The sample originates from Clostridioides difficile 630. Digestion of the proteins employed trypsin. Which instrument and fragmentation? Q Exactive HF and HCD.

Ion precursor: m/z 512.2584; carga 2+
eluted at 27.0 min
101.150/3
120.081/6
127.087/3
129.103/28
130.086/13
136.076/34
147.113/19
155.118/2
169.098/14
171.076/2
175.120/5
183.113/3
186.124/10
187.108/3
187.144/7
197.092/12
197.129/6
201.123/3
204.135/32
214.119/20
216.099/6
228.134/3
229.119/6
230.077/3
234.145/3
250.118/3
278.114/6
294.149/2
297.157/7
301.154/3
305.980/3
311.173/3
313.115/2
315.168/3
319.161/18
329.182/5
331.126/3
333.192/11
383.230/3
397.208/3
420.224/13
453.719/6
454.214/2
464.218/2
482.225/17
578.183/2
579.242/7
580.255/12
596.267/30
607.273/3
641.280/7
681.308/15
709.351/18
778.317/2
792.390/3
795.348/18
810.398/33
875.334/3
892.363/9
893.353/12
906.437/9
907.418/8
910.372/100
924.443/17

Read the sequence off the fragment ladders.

Precursor record: m/z 512.2584 | charge 2+ | neutral mass 1022.502 Da.

y series | from C-terminus | start H2O + H+ (19.018):
y1 147.113: +128.095 = K
y2 204.135: +57.022 = G
y3 319.161: +115.026 = D
y4 482.225: +163.064 = Y
y5 596.267: +114.042 = N
y6 709.351: +113.084 = L/I
y7 810.398: +101.047 = T
y8 924.443: +114.045 = N
Last y ion to MH+: 99.07 = V

Take a proton (1.007) as the start and read the b series from the N-terminus:
b2 214.119: +213.112 = tentatively G + R, or N + V, order unknown
b3 315.168: +101.049 = T

The peptide in the match is VNTLNYDGK, at 1022.503 Da by calculation. Note that the steps do not separate L from I.

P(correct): 0.99
Annotation:
129.103 → y1-H2O
130.086 → y1-NH3
136.076 → imm Y
147.113 → y1
186.124 → a2
187.108 → y2-NH3
197.092 → b2-NH3
204.135 → y2
214.119 → b2
216.099 → NT internal
228.134 → LN internal
250.118 → NY-CO internal
278.114 → NY internal
297.157 → b3-H2O
301.154 → y3-H2O
311.173 → NTL-H2O internal
315.168 → b3
319.161 → y3
329.182 → NTL internal
453.719 → y8-H2O++
454.214 → y8-NH3++
464.218 → y4-H2O
482.225 → y4
579.242 → y5-NH3
596.267 → y5
709.351 → y6
792.390 → y7-H2O
810.398 → y7
906.437 → y8-H2O
907.418 → y8-NH3
924.443 → y8